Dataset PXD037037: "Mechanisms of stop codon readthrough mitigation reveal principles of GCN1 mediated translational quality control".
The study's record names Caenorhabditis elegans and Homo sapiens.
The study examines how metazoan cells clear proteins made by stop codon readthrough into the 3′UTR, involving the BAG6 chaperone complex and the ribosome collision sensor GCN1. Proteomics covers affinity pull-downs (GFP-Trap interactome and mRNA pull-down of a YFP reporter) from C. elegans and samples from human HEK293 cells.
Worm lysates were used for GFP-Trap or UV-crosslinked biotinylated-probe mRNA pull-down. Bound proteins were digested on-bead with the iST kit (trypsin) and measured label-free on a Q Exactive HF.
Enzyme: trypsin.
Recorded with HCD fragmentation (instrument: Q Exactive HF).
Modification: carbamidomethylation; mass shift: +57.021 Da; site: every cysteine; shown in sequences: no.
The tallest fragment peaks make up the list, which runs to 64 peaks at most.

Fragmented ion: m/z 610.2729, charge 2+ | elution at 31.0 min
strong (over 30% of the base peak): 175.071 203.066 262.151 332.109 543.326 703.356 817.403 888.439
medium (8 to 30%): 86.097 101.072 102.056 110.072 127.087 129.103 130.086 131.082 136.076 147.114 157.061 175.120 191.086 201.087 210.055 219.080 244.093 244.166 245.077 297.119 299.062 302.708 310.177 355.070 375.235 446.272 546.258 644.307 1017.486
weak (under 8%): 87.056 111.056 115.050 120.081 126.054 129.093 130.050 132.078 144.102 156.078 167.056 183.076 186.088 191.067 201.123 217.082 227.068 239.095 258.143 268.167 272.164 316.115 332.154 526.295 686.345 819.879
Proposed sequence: SDEANCPAISR
Certainty: 99%
Other possibilities: none
Calculated monoisotopic mass: 1218.5299 Da
Precursor mass error: +1.1 ppm
Matched intensity: 59%
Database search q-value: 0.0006
Observed mass: 1218.531 Da
Order taken from the database: S1-D2
Assignments:
y1	175.120
y2	262.151
y3	375.235
y4	446.272
y5	543.326
y5^2	272.164
y6	703.356
y7	817.403
y8	888.439
y9	1017.486
b2	203.066
b3	332.109
y5-17	526.295
a2	175.071
internal EA-18	183.076
internal AN	186.088
internal EA	201.087
internal IS	201.123
internal DE-28	217.082
internal DE-18	227.068
internal DE	245.077
internal DEA	316.115
immonium L/I	86.097
immonium N	87.056
immonium E	102.056